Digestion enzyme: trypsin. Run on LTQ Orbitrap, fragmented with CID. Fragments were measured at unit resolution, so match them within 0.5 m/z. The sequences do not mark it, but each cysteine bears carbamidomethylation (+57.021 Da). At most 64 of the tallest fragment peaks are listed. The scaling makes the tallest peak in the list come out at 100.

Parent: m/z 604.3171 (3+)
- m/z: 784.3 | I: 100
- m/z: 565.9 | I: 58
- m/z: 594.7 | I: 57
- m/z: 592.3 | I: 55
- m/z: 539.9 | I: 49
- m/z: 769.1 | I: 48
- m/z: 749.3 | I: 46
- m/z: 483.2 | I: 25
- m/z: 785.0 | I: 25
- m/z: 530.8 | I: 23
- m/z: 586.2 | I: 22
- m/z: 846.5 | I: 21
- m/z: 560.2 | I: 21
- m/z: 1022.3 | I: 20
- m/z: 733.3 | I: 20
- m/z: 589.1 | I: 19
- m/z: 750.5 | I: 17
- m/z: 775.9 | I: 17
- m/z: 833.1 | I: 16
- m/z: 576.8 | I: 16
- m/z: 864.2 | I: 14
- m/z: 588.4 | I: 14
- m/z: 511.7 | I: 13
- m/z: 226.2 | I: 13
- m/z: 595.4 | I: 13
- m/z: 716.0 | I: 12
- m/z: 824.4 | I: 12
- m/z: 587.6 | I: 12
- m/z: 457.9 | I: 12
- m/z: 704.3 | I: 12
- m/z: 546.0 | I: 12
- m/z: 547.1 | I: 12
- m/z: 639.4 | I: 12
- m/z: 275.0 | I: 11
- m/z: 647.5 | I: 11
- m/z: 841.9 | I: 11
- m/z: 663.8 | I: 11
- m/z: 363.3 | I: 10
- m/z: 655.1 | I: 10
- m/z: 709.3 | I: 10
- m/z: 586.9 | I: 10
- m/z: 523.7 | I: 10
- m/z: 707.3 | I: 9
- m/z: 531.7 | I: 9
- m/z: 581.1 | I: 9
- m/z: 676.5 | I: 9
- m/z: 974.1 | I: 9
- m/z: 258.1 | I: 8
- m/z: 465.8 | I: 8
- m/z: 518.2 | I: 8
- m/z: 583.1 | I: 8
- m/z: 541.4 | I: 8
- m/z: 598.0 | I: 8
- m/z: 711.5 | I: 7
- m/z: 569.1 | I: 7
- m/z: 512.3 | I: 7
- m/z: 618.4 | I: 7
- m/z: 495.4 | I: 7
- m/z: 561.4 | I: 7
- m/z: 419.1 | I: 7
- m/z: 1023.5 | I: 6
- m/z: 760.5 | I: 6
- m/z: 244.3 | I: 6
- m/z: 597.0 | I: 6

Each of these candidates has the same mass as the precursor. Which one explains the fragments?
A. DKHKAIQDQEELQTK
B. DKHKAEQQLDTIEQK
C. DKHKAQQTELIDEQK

B

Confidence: confident
Labelled peaks: 226.2: b2-18, 244.3: b2, 258.1: y2-17, 419.1: b7^2+, 483.2: b8^2+, 530.8: b9-18^2+, 539.9: b9^2+, 565.9: y14^3+, 588.4: b10-18^2+, 618.4: y5, 704.3: b12^2+, 709.3: b6, 716.0: y12^2+, 733.3: y6, 769.1: b13^2+, 784.3: y13^2+, 833.1: b14^2+, 846.5: y7